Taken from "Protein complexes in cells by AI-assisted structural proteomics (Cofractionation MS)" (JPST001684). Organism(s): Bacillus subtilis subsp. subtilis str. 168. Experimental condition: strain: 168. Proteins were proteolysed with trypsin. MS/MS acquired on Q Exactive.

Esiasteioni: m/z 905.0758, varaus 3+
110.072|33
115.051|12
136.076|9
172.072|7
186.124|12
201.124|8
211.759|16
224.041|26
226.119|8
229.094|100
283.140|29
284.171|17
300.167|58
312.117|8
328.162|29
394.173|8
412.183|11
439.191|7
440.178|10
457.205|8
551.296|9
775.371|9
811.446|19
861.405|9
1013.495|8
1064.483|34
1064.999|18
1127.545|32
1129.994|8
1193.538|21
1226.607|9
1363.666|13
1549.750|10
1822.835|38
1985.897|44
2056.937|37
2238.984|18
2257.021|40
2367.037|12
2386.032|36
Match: GGNVEEAAYTGDGEHVNSDFLN(-17.03)GLHK
Est. probability: 70%
Not ruled out: something else, 30%
Observed mass: 2712.206 Da
Matched peaks: immonium H 110.072, b2 115.051, immonium Y 136.076, int. GN 172.072, b3 229.094, y2 284.171, a4 300.167, b4 328.162, b5-H2O 439.191, b5-NH3 440.178, b5 457.205, y5 551.296, y14²⁺ 775.371, y7 811.446, y16²⁺ 861.405, y9 1013.495, y20²⁺ 1064.483, y10 1127.545, y22²⁺ 1193.538, y11 1226.607, y12 1363.666, y14 1549.750, y17 1822.835, y18 1985.897, y19 2056.937, y21-H2O 2238.984, y21 2257.021, y22 2386.032